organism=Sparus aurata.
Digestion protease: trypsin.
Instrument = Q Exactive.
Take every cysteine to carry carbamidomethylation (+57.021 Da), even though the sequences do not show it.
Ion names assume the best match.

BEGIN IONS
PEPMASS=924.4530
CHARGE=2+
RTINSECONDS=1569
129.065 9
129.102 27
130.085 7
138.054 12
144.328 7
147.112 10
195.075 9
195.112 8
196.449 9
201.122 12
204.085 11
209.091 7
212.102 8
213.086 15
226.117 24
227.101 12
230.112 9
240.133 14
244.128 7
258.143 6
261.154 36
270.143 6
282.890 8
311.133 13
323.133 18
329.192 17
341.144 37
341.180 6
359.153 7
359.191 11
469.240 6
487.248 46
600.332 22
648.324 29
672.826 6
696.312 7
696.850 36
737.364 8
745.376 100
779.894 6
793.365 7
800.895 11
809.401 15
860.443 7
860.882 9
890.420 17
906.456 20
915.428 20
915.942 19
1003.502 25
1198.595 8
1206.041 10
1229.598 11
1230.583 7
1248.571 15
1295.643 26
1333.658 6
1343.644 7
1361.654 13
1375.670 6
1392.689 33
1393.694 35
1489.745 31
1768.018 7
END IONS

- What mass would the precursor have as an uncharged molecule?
  1846.891 Da, obtained as 2 × (m/z − 1.00728).

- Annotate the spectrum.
  147.112	y1
261.154	y2
487.248	y4
600.332	y5
1198.595	y10
1295.643	y11
648.324	y11++
1392.689	y12
696.850	y12++
1489.745	y13
745.376	y13++
809.401	y14++
359.153	b3
1248.571	b11
1361.654	b12
129.102	y1-H2O
130.085	y1-NH3
244.128	y2-NH3
469.240	y4-H2O
1375.670	y12-NH3
800.895	y14-NH3++
213.086	b2-H2O
341.144	b3-H2O
1343.644	b12-H2O
1333.658	a12
915.942	precursor-NH3++
195.112	int. PP
209.091	int. PE-H2O
212.102	int. TQ-H2O
226.117	int. QP
227.101	int. PE
230.112	int. TQ
240.133	int. KE-H2O
258.143	int. KE
696.312	int. PPKEED
1393.694	y12 isotope

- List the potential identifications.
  {"ETQPPPPKEEDLPENK": "99%"}

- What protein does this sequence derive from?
  Stress-induced-phosphoprotein 1 (STIP1, A0A671U2K8), residues 234 to 249.

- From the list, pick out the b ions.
  b3, b11 and b12.